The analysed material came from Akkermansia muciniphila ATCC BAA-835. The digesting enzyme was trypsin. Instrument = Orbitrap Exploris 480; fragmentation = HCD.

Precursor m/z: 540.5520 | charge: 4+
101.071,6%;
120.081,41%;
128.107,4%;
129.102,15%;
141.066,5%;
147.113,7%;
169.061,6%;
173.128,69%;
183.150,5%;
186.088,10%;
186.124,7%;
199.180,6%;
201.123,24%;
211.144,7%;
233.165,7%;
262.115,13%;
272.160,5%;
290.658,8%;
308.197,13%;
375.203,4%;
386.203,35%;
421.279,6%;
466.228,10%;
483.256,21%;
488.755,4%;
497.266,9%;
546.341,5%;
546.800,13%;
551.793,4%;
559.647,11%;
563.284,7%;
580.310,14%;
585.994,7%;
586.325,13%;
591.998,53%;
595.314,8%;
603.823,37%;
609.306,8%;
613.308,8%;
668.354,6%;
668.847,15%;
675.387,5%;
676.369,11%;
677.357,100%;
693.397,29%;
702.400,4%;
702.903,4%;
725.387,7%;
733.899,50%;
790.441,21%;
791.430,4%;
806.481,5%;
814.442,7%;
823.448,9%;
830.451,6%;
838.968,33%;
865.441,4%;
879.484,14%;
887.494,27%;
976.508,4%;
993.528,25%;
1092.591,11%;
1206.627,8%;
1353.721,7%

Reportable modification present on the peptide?
Modifications to report: none.

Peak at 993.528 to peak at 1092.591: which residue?
A residue mass of 99.068, that of valine (V), matches the observed gap of 99.063.

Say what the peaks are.
y10++ 677.36
a2+ 173.13
y14+++ 592.00
y11++ 733.90
imm(F) 120.08
y9++ 603.82
b4+ 386.20
y13++ 838.97
b7+ 693.40
y14++ 887.49
y7+ 993.53
b2+ 201.12
b5+ 483.26
y12++ 790.44
y10-NH3++ 668.85
y1-H2O+ 129.10
y6+ 879.48
b6+ 580.31
internal PPL 308.20
y8++ 546.80
y8+ 1092.59
b7-NH3+ 676.37
y13+++ 559.65
internal AN 186.09
b5-NH3+ 466.23
y7++ 497.27
y9-NH3++ 595.31
y11-NH3++ 725.39
b6-NH3+ 563.28
internal PL 211.14
y1+ 147.11
y10-H2O++ 668.35
internal PPLI 421.28
y13-NH3++ 830.45
b3+ 272.16
y4+ 546.34
b8+ 806.48
internal PL-CO 183.15
b7-H2O+ 675.39
internal IFN 375.20
y7-NH3+ 976.51
y7-NH3++ 488.76

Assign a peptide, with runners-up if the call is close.
TVANPPLIFNVNWFRKDK
How sure: secure, 99%

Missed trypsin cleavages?
2, namely after R15 and K16.

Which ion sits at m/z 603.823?
The ion observed at m/z 603.823 is y9++. It represents the last 9 residues (NVNWFRKDK), charge 2+.